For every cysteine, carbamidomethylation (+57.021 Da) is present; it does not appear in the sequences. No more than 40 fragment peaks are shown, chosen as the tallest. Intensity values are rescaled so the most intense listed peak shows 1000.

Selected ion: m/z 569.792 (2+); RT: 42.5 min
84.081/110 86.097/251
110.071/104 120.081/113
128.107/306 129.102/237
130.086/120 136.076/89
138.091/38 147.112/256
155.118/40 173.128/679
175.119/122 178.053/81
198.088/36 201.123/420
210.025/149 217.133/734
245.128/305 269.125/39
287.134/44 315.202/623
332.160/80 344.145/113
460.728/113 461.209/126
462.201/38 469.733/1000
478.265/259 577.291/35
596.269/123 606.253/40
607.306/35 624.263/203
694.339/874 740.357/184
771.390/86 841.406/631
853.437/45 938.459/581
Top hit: VTPFSEYPAK
How sure: secure
Alternative assignments: none in contention
Modifications: none
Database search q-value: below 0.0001
Protein: DNA topoisomerase (ATP-hydrolyzing) (RAM_06580, A0A9R0U6Q3)
Position in protein: 752-761
Taxon: Amycolatopsis mediterranei
Observed mass: 1137.569 Da
Fragment ions:
84.081/110[imm K-NH3] 86.097/251[unassigned]
110.071/104[unassigned] 120.081/113[imm F]
128.107/306[unassigned] 129.102/237[y1-H2O+]
130.086/120[y1-NH3+] 136.076/89[imm Y]
138.091/38[unassigned] 147.112/256[y1+]
155.118/40[unassigned] 173.128/679[a2+]
175.119/122[unassigned] 178.053/81[unassigned]
198.088/36[unassigned] 201.123/420[b2+]
210.025/149[unassigned] 217.133/734[PF-CO internal]
245.128/305[PF internal] 269.125/39[unassigned]
287.134/44[unassigned] 315.202/623[y3+]
332.160/80[PFS internal] 344.145/113[unassigned]
460.728/113[y8-H2O++] 461.209/126[unassigned]
462.201/38[unassigned] 469.733/1000[y8++]
478.265/259[y4+] 577.291/35[unassigned]
596.269/123[unassigned] 606.253/40[unassigned]
607.306/35[y5+] 624.263/203[PFSEY internal]
694.339/874[y6+] 740.357/184[unassigned]
771.390/86[unassigned] 841.406/631[y7+]
853.437/45[unassigned] 938.459/581[y8+]

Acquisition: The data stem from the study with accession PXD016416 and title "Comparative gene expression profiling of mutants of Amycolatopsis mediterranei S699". The sample was taken from Amycolatopsis mediterranei S699. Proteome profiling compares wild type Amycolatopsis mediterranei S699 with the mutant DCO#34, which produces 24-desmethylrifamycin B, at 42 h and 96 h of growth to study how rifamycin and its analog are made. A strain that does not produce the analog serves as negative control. Cleavage enzyme: trypsin. Recorded on Q Exactive.